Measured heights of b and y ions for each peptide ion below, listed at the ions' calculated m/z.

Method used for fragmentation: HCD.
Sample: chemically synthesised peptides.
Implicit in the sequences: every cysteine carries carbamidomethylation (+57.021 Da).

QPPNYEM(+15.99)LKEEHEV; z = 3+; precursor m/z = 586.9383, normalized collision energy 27
(1030.49, 2) (y8)
(883.45, 3) (y7)
(815.87, 3) (y13^2+)
(770.37, 3) (y6)
(767.35, 100) (y12^2+)
(718.82, 18) (y11^2+)
(661.80, 18) (y10^2+)
(642.27, 7) (y5)
(580.27, 24) (y9^2+)
(515.75, 8) (y8^2+)
(513.23, 5) (y4)
(385.69, 2) (y6^2+)
(384.19, 4) (y3)
(247.13, 4) (y2)
(118.09, 3) (y1)

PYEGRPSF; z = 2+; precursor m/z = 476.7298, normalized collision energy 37
(855.40, 100) (y7)
(692.34, 71) (y6)
(603.29, 2) (b5)
(563.29, 42) (y5)
(390.17, 1) (b3)
(350.17, 26) (y3)
(261.12, 8) (b2)
(253.12, 3) (y2)
(166.09, 3) (y1)

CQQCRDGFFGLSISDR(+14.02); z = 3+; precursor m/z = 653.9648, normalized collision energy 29
(1256.49, 12) (b10)
(1199.47, 5) (b9)
(1112.57, 3) (y10)
(1052.40, 32) (b8)
(908.48, 27) (y8)
(905.34, 10) (b7)
(900.43, 7) (y15^2+)
(836.40, 46) (y14^2+)
(772.37, 20) (y13^2+)
(761.42, 84) (y7)
(704.39, 24) (y6)
(692.35, 10) (y12^2+)
(685.29, 2) (b11^2+)
(628.75, 18) (b10^2+)
(600.24, 5) (b9^2+)
(591.31, 100) (y5)
(526.71, 16) (b8^2+)
(504.28, 27) (y4)
(454.75, 4) (y8^2+)
(453.17, 13) (b7^2+)
(424.66, 4) (b6^2+)
(417.16, 4) (b3)
(391.19, 27) (y3)
(352.70, 1) (y6^2+)
(304.16, 2) (y2)
(289.10, 15) (b2)
(189.13, 17) (y1)

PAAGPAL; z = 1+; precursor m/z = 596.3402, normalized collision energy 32
(499.29, 13) (y6)
(465.25, 41) (b6)
(428.25, 33) (y5)
(394.21, 18) (b5)
(357.21, 59) (y4)
(300.19, 100) (y3)
(297.16, 88) (b4)
(240.13, 37) (b3)
(203.14, 6) (y2)
(169.10, 51) (b2)
(132.10, 4) (y1)

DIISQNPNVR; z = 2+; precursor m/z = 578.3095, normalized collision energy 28
(927.50, 35) (y8)
(814.42, 100) (y7)
(727.38, 25) (y6)
(671.34, 2) (b6)
(599.33, 34) (y5)
(485.28, 39) (y4)
(464.25, 19) (y8^2+)
(429.23, 5) (b4)
(407.71, 5) (y7^2+)
(388.23, 2) (y3)
(364.20, 6) (y6^2+)
(342.20, 16) (b3)
(274.19, 1) (y2)
(229.12, 63) (b2)
(175.12, 5) (y1)

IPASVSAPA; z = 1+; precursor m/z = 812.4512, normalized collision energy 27
(723.40, 3) (b8)
(699.37, 8) (y8)
(626.35, 100) (b7)
(555.31, 23) (b6)
(531.28, 2) (y6)
(468.28, 28) (b5)
(444.25, 1) (y5)
(369.21, 13) (b4)
(345.18, 5) (y4)
(282.18, 6) (b3)
(258.14, 4) (y3)
(211.14, 5) (b2)
(187.11, 17) (y2)